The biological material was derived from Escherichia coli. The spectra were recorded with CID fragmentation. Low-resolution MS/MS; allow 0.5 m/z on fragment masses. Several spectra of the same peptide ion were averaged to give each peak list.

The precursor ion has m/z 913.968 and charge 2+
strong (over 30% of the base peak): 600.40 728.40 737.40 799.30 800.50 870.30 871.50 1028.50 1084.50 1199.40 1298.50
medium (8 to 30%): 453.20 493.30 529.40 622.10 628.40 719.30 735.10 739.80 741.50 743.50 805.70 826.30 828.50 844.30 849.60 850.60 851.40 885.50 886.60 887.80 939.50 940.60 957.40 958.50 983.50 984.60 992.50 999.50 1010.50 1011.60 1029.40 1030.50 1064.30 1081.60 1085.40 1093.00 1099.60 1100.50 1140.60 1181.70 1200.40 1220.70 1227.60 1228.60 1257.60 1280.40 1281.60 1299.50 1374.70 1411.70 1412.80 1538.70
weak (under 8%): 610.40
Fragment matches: 453.20 = y3 +YDR, 728.40 = y5 +QF, 799.30 = y6 +A, 870.30 = y7 +A, 983.50 = y8 +L, 1084.50 = y9 +T, 1199.40 = y10 +D, 1298.50 = y11 +V, 1411.70 = y12 +I, 529.40 = b6, 628.40 = b7 +V, 844.30 = b9 +DT, 957.40 = b10 +L, 1028.50 = b11 +A, 1099.60 = b12 +A, 1227.60 = b13 +Q, 1374.70 = b14 +F, 610.40 = b7-H2O, 939.50 = b10-H2O, 1010.50 = b11-H2O, 1081.60 = b12-H2O, 600.40 = y10++ or y4, 940.60 = b10-H2O iso1, 1011.60 = b11-H2O iso1, 1029.40 = b11 iso1, 1085.40 = y9 iso1, 1100.50 = b12 iso1, 1200.40 = y10 iso1, 1228.60 = b13 iso1, 1299.50 = y11 iso1, 1412.80 = y12 iso1
Candidate: ASSGLIVDTLAAQFYDR
Confidence: 0.99
PTMs: none; Chemical formula: C81H127N21O27; Calculated mass: 1825.9210 Da; Matched intensity: 62%; Protein: Probable ABC transporter periplasmic-binding protein SapA (sapA, Q47622); Residues: 52-68; Organism: Escherichia coli; Order not shown by the fragments: A1-L5, Y15-R17